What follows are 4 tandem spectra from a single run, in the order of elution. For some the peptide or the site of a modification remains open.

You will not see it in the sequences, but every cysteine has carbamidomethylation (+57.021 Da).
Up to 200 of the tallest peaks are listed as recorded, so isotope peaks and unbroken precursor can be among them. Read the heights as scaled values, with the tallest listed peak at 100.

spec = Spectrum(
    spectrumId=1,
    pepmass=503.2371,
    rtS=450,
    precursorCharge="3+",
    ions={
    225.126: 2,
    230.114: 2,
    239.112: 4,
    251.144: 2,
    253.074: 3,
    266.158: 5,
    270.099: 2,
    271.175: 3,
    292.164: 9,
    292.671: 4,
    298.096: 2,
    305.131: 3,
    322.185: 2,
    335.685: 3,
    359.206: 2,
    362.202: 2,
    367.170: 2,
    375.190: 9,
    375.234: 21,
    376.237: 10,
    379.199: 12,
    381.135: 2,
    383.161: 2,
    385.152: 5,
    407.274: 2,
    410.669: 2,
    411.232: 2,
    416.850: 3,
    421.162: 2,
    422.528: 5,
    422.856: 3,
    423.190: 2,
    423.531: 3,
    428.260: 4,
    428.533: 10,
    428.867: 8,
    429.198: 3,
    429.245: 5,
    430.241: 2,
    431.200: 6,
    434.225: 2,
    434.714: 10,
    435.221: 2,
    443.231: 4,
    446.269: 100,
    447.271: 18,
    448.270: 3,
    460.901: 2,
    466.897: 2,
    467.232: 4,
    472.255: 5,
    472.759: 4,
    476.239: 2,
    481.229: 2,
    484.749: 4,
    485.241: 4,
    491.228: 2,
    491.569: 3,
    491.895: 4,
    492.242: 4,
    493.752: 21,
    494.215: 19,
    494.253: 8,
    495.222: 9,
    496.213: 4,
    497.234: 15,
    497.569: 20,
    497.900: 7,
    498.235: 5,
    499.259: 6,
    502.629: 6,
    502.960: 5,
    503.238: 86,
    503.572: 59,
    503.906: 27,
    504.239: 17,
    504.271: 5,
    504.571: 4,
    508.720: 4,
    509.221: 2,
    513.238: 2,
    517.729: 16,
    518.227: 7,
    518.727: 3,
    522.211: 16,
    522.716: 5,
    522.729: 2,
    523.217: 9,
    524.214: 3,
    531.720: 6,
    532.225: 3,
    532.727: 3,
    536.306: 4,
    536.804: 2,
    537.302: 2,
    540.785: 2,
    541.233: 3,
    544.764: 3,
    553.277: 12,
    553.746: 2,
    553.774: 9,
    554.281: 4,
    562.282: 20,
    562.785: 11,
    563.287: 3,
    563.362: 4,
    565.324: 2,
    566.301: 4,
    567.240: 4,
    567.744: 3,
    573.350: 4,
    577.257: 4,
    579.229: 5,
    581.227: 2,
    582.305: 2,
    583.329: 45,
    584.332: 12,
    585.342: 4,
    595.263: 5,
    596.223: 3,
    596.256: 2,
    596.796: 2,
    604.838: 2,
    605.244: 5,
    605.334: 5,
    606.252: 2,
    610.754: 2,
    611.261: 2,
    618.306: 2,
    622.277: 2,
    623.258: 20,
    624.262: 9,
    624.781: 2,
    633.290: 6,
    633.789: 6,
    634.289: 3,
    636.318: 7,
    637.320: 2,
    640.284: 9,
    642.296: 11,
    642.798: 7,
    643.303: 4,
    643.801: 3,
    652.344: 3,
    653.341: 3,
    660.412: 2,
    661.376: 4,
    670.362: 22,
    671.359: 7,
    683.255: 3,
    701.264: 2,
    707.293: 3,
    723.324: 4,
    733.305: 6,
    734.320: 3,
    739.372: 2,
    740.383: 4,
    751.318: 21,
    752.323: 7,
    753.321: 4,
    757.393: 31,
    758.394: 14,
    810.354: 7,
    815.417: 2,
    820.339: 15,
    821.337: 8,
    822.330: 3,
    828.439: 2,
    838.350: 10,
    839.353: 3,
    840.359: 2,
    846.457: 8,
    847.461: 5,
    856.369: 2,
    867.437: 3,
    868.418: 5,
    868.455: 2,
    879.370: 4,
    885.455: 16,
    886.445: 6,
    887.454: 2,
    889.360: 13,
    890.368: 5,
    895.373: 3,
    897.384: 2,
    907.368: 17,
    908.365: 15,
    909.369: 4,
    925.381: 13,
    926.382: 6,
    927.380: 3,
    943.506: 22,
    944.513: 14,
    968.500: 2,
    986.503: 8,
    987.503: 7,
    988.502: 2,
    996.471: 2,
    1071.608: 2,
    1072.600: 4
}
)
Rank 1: (pyro)-ELCHTQSSHASLR, likely, 75%
Peaks accounted for:
ion	m/z
y3 +SLR	375.234
y4 +A	446.269
y5 +H	583.329
y5++	292.164
y6 +S	670.362
y6++	335.685
y7 +S	757.393
y7++	379.199
y8 +Q	885.455
y8++	443.231
y9 +T	986.503
y9++	493.752
y10++ +H	562.282
y10+++	375.190
y11++ +C	642.296
y11+++	428.533
b2 +(pyro)-EL	225.126
b3 +C	385.152
b4 +H	522.211
b5 +T	623.258
b6 +Q	751.318
b7 +S	838.350
b8 +S	925.381
b9++ +H	531.720
b10++ +A	567.240
b11++ +S	610.754
y2-NH3	271.175
y4-H2O	428.260
y4-NH3	429.245
y5-H2O	565.324
y5-NH3	566.301
y6-H2O	652.344
y6-NH3	653.341
y8-H2O	867.437
y8-NH3	868.418
y8-H2O++	434.225
y8-NH3++	434.714
y9-H2O++	484.749
y9-NH3++	485.241
y10-H2O++	553.277
y11-H2O++	633.290
b5-H2O	605.244
b6-H2O	733.305
b7-H2O	820.339
b7-H2O++	410.669
b8-H2O	907.368
a4	494.215
a5	595.263
a6	723.324
a7	810.354
a8	897.384
precursor-H2O+++	497.234
precursor-NH3+++	497.569
precursor+++	503.238
internal TQ	230.114
internal HT	239.112
internal CH-CO	270.099
internal CH	298.096
internal HTQ	367.170
y3 isotope	376.237
y11+++ isotope	428.867
y11+++ 2nd isotope	429.198
y4 isotope	447.271
y4 2nd isotope	448.270
y9++ isotope	494.253
a4 isotope	495.222
precursor-NH3+++ isotope	497.900
precursor-NH3+++ 2nd isotope	498.235
precursor+++ isotope	503.572
precursor+++ 2nd isotope	503.906
precursor+++ 3rd isotope	504.239
b4 isotope	523.217
b9++ isotope	532.225
b9++ 2nd isotope	532.727
y10-H2O++ isotope	553.774
y10++ isotope	562.785
y10++ 2nd isotope	563.287
b10++ isotope	567.744
y5 isotope	584.332
b5-H2O isotope	606.252
b11++ isotope	611.261
b5 isotope	624.262
y11-H2O++ isotope	633.789
y11-H2O++ 2nd isotope	634.289
y11++ isotope	642.798
y11++ 2nd isotope	643.303
y11++ 3rd isotope	643.801
y6 isotope	671.359
b6 isotope	752.323
b6 2nd isotope	753.321
y7 isotope	758.394
b7-H2O isotope	821.337
b7 isotope	839.353
b7 2nd isotope	840.359
b8-H2O isotope	908.365
b8-H2O 2nd isotope	909.369
b8 isotope	926.382
b8 2nd isotope	927.380
y9 isotope	987.503
y9 2nd isotope	988.502

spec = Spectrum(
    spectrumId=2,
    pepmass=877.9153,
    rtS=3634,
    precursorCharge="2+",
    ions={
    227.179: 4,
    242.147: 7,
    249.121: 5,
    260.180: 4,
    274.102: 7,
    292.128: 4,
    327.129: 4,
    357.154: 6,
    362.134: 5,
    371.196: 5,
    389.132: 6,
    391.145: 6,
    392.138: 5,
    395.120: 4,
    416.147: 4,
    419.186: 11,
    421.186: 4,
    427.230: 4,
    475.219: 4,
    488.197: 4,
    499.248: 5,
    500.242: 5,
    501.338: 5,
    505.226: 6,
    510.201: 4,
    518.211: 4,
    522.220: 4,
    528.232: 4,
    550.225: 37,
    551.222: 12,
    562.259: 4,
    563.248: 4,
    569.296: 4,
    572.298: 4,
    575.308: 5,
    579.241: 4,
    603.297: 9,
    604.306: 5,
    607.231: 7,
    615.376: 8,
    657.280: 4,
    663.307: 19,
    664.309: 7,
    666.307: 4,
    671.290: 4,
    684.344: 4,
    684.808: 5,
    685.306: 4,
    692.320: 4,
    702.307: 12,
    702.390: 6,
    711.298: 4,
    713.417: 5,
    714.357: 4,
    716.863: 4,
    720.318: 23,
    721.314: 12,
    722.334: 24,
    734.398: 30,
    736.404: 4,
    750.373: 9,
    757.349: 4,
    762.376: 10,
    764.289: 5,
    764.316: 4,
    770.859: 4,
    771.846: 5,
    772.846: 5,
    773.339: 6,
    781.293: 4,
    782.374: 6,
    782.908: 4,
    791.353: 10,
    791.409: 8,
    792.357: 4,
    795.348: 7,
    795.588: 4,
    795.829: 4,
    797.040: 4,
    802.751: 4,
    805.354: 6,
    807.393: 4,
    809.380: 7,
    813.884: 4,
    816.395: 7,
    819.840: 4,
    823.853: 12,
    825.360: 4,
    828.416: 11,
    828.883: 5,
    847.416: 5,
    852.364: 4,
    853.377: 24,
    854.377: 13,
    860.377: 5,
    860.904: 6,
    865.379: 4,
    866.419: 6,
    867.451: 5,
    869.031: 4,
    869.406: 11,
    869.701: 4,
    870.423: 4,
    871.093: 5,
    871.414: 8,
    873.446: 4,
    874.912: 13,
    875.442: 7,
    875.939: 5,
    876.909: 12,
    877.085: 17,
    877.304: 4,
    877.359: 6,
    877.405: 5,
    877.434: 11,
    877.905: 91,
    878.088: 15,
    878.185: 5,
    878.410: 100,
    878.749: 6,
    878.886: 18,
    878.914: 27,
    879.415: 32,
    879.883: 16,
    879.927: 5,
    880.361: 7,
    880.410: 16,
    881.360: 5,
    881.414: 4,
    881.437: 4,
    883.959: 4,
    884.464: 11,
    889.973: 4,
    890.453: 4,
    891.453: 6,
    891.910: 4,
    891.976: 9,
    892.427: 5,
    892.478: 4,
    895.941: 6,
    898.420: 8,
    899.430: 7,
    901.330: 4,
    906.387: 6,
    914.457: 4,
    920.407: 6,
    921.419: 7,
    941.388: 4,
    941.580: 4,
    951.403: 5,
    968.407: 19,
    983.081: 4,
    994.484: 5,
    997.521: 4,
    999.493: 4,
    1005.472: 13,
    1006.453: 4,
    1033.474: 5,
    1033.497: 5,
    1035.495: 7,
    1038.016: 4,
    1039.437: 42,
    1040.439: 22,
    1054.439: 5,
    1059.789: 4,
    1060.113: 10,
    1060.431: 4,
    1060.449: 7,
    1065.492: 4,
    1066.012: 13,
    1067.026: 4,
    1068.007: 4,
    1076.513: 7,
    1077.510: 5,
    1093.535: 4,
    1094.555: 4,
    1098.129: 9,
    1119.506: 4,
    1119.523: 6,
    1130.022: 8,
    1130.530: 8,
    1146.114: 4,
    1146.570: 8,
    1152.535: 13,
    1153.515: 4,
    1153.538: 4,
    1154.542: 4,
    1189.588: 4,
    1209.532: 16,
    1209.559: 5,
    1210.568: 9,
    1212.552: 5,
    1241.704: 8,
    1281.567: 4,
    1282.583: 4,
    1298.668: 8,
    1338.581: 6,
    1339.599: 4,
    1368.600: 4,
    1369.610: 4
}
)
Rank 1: LVSSSEFDQVLMEDR, near certain, 99%
Elemental formula: C74H119N19O28S | Calculated monoisotopic mass: 1753.8193 Da | Protein's organism: Homo sapiens
Peaks accounted for:
ion	m/z
y3 +EDR	419.186
y4 +M	550.225
y5 +L	663.307
y6 +V	762.376
y7 +Q	890.453
y8 +D	1005.472
y9 +F	1152.535
y10 +E	1281.567
y11 +S	1368.600
y11++	684.808
y13++ +SS	771.846
b6	603.297
b7 +F	750.373
b8 +D	865.379
precursor-NH3++	869.406
y5 isotope	664.309
y11++ isotope	685.306
y9 isotope	1153.538
y9 2nd isotope	1154.542
y11 isotope	1369.610

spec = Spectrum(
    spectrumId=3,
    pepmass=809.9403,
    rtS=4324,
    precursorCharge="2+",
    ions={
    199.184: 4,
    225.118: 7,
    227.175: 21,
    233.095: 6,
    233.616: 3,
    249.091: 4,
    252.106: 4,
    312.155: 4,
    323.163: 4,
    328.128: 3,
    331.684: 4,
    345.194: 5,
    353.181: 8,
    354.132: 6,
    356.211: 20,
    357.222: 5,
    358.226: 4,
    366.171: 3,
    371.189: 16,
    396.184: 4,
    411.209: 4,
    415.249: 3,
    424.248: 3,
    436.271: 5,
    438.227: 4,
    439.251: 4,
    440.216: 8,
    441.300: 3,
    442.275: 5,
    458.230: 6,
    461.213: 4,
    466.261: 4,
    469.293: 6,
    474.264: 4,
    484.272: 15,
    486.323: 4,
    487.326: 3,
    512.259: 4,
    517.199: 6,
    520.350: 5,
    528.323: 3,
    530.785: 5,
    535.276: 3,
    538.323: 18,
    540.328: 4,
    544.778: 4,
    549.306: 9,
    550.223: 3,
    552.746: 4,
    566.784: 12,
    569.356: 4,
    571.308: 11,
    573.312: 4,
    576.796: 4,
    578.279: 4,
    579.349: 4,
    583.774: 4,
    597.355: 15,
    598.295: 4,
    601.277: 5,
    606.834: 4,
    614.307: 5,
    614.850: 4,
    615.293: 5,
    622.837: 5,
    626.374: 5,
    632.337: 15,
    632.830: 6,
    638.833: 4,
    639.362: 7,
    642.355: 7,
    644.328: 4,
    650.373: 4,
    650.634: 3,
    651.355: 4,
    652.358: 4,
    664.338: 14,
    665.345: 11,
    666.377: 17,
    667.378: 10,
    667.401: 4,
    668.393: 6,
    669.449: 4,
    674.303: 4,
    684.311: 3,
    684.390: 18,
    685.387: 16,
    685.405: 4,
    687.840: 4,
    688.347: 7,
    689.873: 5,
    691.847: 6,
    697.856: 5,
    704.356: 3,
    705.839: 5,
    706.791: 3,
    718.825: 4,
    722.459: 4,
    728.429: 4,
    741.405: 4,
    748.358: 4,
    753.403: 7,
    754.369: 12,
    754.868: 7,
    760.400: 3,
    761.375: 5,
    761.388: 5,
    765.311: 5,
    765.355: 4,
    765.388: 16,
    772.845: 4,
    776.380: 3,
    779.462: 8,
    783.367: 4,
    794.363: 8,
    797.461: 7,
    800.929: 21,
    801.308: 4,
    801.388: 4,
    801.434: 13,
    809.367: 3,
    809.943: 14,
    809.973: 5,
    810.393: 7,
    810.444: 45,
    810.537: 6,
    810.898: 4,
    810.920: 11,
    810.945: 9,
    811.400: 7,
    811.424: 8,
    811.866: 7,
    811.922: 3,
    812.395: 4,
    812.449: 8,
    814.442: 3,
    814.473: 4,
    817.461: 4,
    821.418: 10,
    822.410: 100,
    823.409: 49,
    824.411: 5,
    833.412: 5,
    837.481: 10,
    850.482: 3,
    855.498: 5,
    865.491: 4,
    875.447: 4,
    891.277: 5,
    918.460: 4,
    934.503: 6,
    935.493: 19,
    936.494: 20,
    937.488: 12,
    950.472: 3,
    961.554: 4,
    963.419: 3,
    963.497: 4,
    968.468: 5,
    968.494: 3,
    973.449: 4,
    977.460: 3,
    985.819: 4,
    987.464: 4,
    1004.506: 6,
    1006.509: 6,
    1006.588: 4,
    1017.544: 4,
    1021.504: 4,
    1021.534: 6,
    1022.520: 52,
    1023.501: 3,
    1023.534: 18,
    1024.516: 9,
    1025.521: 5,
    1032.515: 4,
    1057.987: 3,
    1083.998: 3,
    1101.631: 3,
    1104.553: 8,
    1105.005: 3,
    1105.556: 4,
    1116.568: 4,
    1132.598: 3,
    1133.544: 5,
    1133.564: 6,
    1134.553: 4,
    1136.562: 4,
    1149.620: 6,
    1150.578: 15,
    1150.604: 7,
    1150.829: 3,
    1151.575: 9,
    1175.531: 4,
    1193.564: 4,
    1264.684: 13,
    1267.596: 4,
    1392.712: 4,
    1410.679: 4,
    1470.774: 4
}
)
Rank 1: LLELQSIGTN(deam)NFLR, likely, 80%; or LLELQSIGTNN(deam)FLR, long shot, 15%
These differ only in where the modification sits.
Protein's organism: Homo sapiens
Peaks accounted for for the first candidate:
ion	m/z
y4	549.306
y5 +N(deam)	664.338
y6 +T	765.388
y7 +G	822.410
y8 +I	935.493
y9 +S	1022.520
y10 +Q	1150.578
y11++ +L	632.337
y12 +E	1392.712
y13++ +L	753.403
b2 +LL	227.175
b3 +E	356.211
b4 +L	469.293
b5 +Q	597.355
b6 +S	684.390
b7 +I	797.461
y6-NH3	748.358
y8-NH3	918.460
y9-H2O	1004.506
y10-NH3	1133.564
y10-H2O++	566.784
y12-H2O++	687.840
y12-NH3++	688.347
b5-H2O	579.349
b6-H2O	666.377
b7-H2O	779.462
b8-NH3	837.481
precursor-H2O++	800.929
precursor++	809.943
internal ELQ-H2O	353.181
internal ELQ	371.189
internal LELQ	484.272
y5 isotope	665.345
b6-H2O isotope	667.378
b6 isotope	685.387
precursor-H2O++ isotope	801.434
y7 isotope	823.409
y7 2nd isotope	824.411
y8 isotope	936.494
y10 isotope	1151.575

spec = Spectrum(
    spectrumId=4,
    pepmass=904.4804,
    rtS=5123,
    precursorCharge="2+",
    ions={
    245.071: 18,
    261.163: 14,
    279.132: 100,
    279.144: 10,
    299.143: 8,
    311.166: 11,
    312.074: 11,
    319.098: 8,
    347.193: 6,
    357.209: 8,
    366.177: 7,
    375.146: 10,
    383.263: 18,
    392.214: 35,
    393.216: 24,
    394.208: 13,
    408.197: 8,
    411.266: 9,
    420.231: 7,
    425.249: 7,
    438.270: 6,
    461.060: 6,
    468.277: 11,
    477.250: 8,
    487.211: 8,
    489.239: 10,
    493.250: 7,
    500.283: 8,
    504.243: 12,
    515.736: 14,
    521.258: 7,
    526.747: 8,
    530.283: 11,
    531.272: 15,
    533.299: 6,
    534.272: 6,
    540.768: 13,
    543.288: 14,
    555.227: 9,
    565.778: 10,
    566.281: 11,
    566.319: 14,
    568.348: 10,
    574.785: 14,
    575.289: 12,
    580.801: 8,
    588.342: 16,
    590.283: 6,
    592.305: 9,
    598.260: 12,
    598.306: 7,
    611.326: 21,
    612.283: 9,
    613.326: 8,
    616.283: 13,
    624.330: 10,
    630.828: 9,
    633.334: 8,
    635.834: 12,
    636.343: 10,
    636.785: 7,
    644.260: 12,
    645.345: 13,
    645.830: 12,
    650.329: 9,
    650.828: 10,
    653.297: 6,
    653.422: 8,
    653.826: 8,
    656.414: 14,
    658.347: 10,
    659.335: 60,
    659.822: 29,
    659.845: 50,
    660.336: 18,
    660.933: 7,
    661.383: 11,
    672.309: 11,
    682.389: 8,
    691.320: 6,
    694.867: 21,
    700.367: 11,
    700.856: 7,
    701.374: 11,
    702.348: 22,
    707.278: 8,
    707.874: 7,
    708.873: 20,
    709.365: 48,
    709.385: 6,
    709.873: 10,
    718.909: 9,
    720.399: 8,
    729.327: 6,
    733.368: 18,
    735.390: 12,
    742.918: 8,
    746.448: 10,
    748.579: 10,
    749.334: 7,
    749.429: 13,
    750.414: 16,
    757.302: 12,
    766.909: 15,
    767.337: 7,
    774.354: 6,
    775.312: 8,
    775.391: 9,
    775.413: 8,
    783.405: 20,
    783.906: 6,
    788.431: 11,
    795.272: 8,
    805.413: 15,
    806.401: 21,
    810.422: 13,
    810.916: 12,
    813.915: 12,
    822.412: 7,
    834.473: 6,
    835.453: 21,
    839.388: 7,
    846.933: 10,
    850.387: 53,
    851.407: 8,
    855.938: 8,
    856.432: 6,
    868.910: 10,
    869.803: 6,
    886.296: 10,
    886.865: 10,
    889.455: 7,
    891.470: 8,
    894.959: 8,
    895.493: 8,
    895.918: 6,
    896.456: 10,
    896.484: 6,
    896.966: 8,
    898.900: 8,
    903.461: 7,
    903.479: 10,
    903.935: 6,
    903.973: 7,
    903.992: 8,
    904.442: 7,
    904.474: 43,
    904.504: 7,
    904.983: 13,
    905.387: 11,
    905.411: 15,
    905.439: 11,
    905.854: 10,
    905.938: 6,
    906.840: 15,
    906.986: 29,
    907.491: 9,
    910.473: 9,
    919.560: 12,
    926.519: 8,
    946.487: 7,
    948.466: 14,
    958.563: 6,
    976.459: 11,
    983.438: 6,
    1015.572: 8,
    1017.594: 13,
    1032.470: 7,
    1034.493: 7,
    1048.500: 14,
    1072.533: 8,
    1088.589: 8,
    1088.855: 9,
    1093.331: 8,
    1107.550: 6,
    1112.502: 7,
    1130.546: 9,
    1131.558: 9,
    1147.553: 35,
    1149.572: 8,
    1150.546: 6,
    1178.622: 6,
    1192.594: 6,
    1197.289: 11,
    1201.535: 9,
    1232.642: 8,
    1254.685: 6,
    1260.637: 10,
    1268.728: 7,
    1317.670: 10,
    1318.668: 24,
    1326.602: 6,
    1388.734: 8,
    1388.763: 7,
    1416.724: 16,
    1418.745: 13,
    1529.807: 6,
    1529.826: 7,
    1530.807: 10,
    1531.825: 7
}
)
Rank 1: TLYHGFMPTVLGVIPY, likely, 70%
Peaks accounted for:
ion	m/z
y2 +PY	279.132
y3 +I	392.214
y6 +LGV	661.383
y9 +PTV	958.563
b7	850.387
b9 +PT	1048.500
b10 +V	1147.553
b11 +L	1260.637
b11++	630.828
b12 +G	1317.670
b12++	659.335
b13 +V	1416.724
b13++	708.873
b14 +I	1529.807
b9-H2O++	515.736
b12-H2O++	650.329
a11	1232.642
a13	1388.734
precursor++	904.474
internal LGVI	383.263
internal PTVLG	468.277
b12-H2O++ isotope	650.828
precursor++ isotope	904.983
b14 isotope	1530.807

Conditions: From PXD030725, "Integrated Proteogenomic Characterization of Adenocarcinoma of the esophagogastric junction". The sample is from Homo sapiens. Sample details: material: esophagogastric junction tissue. The proteins underwent trypsin digestion. MS instrument: autoflex.